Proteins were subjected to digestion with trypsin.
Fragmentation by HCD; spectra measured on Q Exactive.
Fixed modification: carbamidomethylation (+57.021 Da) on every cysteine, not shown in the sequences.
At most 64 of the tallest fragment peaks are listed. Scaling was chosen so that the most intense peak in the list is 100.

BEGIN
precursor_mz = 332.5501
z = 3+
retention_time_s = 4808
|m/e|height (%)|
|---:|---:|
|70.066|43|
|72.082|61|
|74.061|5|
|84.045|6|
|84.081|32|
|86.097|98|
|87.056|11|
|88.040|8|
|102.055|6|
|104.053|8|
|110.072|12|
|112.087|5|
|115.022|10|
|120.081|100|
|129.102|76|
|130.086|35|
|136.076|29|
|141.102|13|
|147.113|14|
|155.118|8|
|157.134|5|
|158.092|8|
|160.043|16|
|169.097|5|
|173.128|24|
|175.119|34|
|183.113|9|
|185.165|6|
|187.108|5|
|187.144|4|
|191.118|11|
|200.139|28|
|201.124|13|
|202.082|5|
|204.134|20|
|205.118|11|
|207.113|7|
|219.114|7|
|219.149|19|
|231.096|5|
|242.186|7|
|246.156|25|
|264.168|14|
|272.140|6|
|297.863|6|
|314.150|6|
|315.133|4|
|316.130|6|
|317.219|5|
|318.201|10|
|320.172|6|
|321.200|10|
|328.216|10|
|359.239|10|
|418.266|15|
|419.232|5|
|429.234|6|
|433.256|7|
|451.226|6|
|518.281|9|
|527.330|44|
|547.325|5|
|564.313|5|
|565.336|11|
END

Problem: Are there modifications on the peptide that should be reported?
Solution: None.

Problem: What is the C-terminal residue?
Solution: Residue: arginine (R).

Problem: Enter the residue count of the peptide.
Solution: It contains 9 residues.

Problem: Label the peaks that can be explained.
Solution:
mz,ion
175.119,y(1)
246.156,y(2)
359.239,y(3)
527.330,y(5)
264.168,y(5)²⁺
328.216,y(6)²⁺
158.092,y(1)-NH3
87.056,a(1)
200.139,a(2)
70.066,imm P
84.081,imm K-NH3
86.097,imm L/I
112.087,imm R-NH3

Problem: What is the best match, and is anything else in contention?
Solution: NILKPALAR (98%)

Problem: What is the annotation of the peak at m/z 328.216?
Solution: At m/z 328.216: y(6)²⁺, corresponding to the last 6 residues (KPALAR), charge 2+.

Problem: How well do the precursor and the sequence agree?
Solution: Expected m/z 332.5502; deviation -0.3 ppm.

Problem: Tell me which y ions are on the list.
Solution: y1, y2, y3, y5 and y6.